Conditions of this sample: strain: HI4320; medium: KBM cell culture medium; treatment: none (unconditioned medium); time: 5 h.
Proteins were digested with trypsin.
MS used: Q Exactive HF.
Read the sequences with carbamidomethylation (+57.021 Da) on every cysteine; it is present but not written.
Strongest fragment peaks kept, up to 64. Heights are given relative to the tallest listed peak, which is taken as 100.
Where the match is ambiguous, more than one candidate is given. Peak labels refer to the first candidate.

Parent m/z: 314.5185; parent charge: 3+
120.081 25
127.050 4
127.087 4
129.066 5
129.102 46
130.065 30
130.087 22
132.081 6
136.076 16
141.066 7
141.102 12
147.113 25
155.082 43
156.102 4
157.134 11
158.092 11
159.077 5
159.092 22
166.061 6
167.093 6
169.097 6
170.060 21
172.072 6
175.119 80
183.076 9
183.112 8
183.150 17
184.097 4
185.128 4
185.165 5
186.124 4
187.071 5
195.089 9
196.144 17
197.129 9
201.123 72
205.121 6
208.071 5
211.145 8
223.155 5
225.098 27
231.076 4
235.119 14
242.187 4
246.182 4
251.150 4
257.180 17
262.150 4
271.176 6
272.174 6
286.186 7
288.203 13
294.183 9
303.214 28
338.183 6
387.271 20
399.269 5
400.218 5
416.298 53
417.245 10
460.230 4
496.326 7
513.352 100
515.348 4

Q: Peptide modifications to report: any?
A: No, there is none to report.

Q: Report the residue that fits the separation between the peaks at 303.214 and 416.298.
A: Measured gap 113.084 versus residue mass 113.084: a match to leucine or isoleucine (L/I).

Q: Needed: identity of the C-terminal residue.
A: R, arginine.

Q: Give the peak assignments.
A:
* 175.119 = y(1) +R
* 303.214 = y(2) +K
* 416.298 = y(3) +L
* 513.352 = y(4) +P
* 257.180 = y(4)++
* 158.092 = y(1)-NH3
* 286.186 = y(2)-NH3
* 399.269 = y(3)-NH3
* 496.326 = y(4)-NH3
* 183.076 = b(2)-H2O

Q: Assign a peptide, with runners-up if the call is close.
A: EADLPLKR, probability 0.98

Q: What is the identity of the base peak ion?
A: m/z: 513.352 | Ion: y(4) | Description: the last 4 residues (PLKR), charge 1+

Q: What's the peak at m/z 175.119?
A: m/z 175.119 corresponds to y(1), i.e. the last residue (R), charge 1+.